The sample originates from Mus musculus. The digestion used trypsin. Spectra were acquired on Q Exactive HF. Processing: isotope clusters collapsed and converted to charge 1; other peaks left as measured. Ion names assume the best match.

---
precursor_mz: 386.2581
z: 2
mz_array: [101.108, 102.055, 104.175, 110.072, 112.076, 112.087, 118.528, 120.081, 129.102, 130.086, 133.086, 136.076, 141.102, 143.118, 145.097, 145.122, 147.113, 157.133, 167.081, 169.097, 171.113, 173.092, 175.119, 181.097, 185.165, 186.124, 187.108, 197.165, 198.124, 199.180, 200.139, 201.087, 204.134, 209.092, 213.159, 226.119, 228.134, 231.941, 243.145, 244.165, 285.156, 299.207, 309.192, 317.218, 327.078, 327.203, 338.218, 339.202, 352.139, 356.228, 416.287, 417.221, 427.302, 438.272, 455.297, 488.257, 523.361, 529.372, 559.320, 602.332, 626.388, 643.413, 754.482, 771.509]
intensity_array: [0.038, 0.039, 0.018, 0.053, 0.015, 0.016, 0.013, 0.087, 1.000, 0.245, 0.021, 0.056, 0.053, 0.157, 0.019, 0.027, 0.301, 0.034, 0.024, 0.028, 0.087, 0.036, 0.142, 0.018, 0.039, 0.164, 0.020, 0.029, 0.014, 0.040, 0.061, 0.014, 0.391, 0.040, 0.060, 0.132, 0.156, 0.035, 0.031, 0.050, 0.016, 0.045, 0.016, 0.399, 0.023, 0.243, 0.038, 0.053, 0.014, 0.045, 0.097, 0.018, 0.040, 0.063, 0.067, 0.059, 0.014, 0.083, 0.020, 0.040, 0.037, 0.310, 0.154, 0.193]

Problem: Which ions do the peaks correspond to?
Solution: y1 = 147.113 | y2 = 204.134 | y3 = 317.218 | y4 = 416.287 | y5 = 529.372 | y6 = 643.413 | b2 = 243.145 | b3 = 356.228 | b4 = 455.297 | y1-H2O = 129.102 | y1-NH3 = 130.086 | y2-H2O = 186.124 | y2-NH3 = 187.108 | y3-H2O = 299.207 | y6-NH3 = 626.388 | b2-NH3 = 226.119 | b3-H2O = 338.218 | b3-NH3 = 339.202 | b4-NH3 = 438.272 | a1 = 101.108 | a4 = 427.302 | parent = 771.509 | int(NLV) = 327.203

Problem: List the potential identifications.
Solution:
  KNLVLGK: confident, 99%

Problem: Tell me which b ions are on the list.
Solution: b2, b3 and b4.

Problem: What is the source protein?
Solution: Proto-oncogene tyrosine-protein kinase receptor Ret (Ret, P35546), residues 723 to 729.

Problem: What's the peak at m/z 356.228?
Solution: m/z 356.228 is b3: the first 3 residues (KNL), charge 1+.